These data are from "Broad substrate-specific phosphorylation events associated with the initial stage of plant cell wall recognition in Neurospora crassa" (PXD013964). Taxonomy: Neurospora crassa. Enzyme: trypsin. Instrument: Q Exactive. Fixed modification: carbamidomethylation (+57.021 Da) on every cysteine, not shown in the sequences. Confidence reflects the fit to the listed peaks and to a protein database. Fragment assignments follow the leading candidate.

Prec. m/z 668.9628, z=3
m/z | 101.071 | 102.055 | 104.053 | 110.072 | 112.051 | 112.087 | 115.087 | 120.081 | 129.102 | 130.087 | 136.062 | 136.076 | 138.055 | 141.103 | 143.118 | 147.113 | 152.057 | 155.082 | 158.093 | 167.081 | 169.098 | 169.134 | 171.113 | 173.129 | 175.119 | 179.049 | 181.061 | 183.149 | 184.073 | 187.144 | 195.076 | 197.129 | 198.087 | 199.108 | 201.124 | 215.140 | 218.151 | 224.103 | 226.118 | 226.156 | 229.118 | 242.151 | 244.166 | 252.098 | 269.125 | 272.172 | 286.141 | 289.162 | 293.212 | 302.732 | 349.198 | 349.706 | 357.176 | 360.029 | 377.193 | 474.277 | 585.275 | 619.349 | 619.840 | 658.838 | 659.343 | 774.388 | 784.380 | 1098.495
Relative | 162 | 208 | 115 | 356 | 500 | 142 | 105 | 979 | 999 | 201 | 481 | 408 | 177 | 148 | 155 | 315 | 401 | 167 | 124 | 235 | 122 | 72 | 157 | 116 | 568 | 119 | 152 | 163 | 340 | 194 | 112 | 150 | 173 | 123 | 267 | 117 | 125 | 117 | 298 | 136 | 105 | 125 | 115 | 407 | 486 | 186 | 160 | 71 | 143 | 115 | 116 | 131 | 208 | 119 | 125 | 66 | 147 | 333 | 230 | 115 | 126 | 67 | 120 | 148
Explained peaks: {"147.113": "y1 +K", "474.277": "y4 +GNR", "1098.495": "y10", "585.275": "y11++ +A", "784.380": "y15++", "129.102": "y1-H2O", "130.087": "y1-NH3", "198.087": "b2-H3PO4", "269.125": "b3-H3PO4", "101.071": "imm(Q)", "102.055": "imm(E)", "110.072": "imm(H)", "112.087": "imm(R-NH3)"}
Possible identities:
1. S(ph)QAAGLDLAAEDDGHGNRK (0.90)
PTMs: phosphorylation on S1
Elemental formula: C77H126N27O34P
Theoretical neutral mass: 2003.8698 Da
Precursor mass error: -1.6 ppm
Intensity explained: 25%
Cleavages seen: 5 of 18
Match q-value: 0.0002
Organism: Neurospora crassa
Observed mass: 2003.867 Da